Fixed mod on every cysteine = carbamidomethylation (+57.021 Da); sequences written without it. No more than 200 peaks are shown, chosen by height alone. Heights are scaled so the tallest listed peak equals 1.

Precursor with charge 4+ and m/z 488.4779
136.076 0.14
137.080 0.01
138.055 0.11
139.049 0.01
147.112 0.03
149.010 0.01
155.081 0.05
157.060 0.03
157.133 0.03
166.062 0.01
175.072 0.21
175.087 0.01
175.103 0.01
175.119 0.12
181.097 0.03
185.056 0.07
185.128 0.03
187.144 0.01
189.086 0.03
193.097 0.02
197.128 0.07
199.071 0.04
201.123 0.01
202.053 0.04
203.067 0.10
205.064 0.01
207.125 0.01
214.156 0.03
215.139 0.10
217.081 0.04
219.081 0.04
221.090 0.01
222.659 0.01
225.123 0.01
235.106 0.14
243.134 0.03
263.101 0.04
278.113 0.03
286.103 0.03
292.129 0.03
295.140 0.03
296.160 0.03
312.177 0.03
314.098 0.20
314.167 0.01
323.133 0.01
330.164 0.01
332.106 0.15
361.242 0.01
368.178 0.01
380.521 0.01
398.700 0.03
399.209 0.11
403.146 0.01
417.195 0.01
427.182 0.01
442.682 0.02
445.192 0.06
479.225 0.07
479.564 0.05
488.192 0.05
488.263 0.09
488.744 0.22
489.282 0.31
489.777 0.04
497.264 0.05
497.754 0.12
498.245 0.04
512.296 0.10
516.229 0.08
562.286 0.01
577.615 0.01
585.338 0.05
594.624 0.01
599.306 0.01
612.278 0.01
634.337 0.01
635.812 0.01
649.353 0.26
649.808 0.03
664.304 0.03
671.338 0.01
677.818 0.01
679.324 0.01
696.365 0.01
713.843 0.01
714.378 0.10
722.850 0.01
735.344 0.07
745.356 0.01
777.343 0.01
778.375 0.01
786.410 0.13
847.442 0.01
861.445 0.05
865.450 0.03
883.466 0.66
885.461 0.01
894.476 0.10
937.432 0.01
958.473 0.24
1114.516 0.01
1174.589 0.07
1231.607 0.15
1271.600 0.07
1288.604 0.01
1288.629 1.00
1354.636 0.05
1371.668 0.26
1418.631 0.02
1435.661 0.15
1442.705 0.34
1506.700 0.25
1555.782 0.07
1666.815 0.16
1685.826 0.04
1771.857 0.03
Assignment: DSEIAM[Oxidation]GGYQPHHLSHR - 0.99
Precursor mass error: +1.2 ppm; Neutral mass: 1949.882 Da
Assignments: {"136.076": "imm. Y", "137.080": "imm. Y M+1", "157.133": "int. IA-CO", "175.072": "a2", "175.119": "y1", "185.056": "b2-H2O", "185.128": "int. IA", "189.086": "int. SE-CO", "193.097": "int. GY-CO", "199.071": "int. SE-H2O", "201.123": "int. LS", "203.067": "b2", "205.064": "int. M[Oxidation]G", "215.139": "int. EI-CO", "217.081": "int. SE", "219.081": "int. AM[Oxidation]", "221.090": "int. GY", "225.123": "int. EI-H2O", "243.134": "int. EI", "278.113": "int. GGY", "292.129": "int. YQ", "312.177": "y2", "314.098": "b3-H2O", "330.164": "int. SEI", "332.106": "b3", "399.209": "y3", "417.195": "a4", "427.182": "b4-H2O", "445.192": "b4", "479.225": "y12+++", "479.564": "y12+++ M+1", "497.264": "y8-H2O++", "497.754": "y8-NH3++", "512.296": "y4", "516.229": "b5", "635.812": "y11-H2O++", "649.353": "y5", "786.410": "y6", "865.450": "y7-H2O", "883.466": "y7", "1174.589": "y9", "1231.607": "y10", "1271.600": "y11-NH3", "1288.629": "y11", "1371.668": "y12-CH4SO", "1418.631": "y12-NH3", "1435.661": "y12", "1442.705": "y13-CH4SO", "1506.700": "y13", "1555.782": "y14-CH4SO", "1771.857": "y16-CH4SO"}

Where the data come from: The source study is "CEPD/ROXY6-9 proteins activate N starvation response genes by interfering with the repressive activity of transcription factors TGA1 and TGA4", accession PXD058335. The origin of the sample is Arabidopsis thaliana. Conditions of this sample: strain: Col-0; material: root; treatment: biotin 150 µM, 1 h; extract: streptavidin pull-down of biotinylated proteins. Digestion enzyme: trypsin. Measured on Q Exactive HF. Processing: isotope clusters collapsed and converted to charge 1; other peaks left as measured.